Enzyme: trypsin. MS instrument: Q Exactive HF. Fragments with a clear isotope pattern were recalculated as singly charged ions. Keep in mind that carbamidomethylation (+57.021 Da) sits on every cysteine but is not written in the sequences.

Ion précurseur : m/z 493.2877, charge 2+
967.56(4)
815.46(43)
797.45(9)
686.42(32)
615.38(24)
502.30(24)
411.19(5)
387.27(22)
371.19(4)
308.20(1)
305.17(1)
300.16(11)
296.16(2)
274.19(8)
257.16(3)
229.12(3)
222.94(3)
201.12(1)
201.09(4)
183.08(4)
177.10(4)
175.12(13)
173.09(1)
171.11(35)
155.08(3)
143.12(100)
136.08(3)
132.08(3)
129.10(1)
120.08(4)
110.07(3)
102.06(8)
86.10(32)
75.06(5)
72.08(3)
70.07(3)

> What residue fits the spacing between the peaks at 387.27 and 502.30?
The difference is 115.03, which corresponds to aspartate (D), residue mass 115.03.

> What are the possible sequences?
GIEALDIVR
Confidence: secure, 99%

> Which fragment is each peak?
72.08 = imm. V, 86.10 = imm. L/I, 102.06 = imm. E, 143.12 = a2, 171.11 = b2, 173.09 = int(EA-CO), 175.12 = y1, 183.08 = int(EA-H2O), 201.09 = int(EA), 201.12 = int(LD-CO), 229.12 = int(LD), 257.16 = y2-NH3, 274.19 = y2, 300.16 = b3, 308.20 = y5++, 371.19 = b4, 387.27 = y3, 502.30 = y4, 615.38 = y5, 686.42 = y6, 797.45 = y7-H2O, 815.46 = y7

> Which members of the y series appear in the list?
y1, y2, y3, y4, y5, y6 and y7.

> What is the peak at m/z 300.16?
The peak at m/z 300.16 is assigned to b3, which represents the first 3 residues (GIE), charge 1+.

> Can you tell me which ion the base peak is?
The ion a2 gives the peak at m/z 143.12; it corresponds to the first 2 residues (GI), charge 1+, minus CO.